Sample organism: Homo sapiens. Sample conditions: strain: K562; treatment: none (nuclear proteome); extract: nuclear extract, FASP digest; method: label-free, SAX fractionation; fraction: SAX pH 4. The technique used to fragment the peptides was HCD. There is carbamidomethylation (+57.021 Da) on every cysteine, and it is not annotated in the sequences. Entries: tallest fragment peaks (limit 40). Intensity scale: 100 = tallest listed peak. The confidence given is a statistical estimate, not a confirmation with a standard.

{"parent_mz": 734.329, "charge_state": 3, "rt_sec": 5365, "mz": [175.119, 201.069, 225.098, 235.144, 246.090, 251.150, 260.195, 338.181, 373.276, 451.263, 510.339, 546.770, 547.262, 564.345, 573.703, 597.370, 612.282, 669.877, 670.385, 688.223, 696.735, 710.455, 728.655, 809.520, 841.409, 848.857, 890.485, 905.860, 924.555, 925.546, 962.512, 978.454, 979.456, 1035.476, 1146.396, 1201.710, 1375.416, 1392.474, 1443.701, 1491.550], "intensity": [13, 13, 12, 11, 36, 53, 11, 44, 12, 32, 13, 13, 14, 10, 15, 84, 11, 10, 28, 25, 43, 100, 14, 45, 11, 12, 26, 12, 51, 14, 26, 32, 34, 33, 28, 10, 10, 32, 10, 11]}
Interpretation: MNCNTHGSEDMDVISHLIK
Match probability: 99%
Other candidates: none
Modifications: only the fixed ones | Intensity explained: 76% | Measured neutral mass: 2199.965 Da | Order not fixed by the main ion series: C3-N4, T5-H6, G7-D10, I18-K19
Peak assignments:
int SH 225.098
b2 246.090
int HL 251.150
y2 260.195
int ISH 338.181
y3 373.276
int ISHL 451.263
y4 510.339
b10(2+) 573.703
y5 597.370
b12-17(2+) 688.223
b12(2+) 696.735
y6 710.455
precursor-17(3+) 728.655
y7 809.520
y15(2+) 841.409
b16-18(2+) 905.860
y8 924.555
y17(2+) 978.454
y18(2+) 1035.476
b10 1146.396
b12-17 1375.416
b12 1392.474
y13 1443.701
b13 1491.550